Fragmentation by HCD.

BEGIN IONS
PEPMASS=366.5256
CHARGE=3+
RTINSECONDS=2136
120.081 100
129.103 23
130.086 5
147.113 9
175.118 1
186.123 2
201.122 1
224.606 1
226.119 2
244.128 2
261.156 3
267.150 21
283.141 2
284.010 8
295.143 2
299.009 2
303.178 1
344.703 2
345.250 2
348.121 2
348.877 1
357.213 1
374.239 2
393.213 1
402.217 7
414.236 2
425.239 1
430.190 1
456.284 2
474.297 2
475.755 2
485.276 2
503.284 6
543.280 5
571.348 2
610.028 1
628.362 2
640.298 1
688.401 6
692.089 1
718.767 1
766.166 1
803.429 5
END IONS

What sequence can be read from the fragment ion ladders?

The precursor m/z of 366.5256 at charge 3+ translates to a neutral mass of 1096.555 Da.

y ions, from the C-terminus, starting at water plus a proton (19.018):
y1 147.113: +128.095 = K
y2 261.156: +114.043 = N
y3 374.239: +113.083 = L/I
y4 503.284: +129.045 = E
y6 688.401: +185.117 = tentatively G + K, order unknown
y7 803.429: +115.028 = possibly D
Gap from the last y ion to MH+: 294.13 = possibly F + F

Partial sequence: [294.13][115.028][185.117]ELNK. I and L are not distinguished.

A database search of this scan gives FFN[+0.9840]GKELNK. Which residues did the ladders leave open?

294.13 = FF (calculated 294.137)
115.028 = N[+0.9840] (calculated 115.027)
185.117 = GK (calculated 185.116)
Whole peptide: calculated 1096.555 Da, measured 1096.555.

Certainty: 0.99
Fragment matches:
ion	m/z
y1	147.113
y2	261.156
y3	374.239
y4	503.284
y6	688.401
y6^2+	344.703
y7	803.429
y7^2+	402.217
y8^2+	475.755
b2	295.143
y1-H2O	129.103
y1-NH3	130.086
y2-NH3	244.128
y3-NH3	357.213
y4-H2O	485.276
y7-H2O^2+	393.213
a2	267.150
int(GK)	186.123
int(N[+0.9840]GKE)	430.190
immonium F	120.081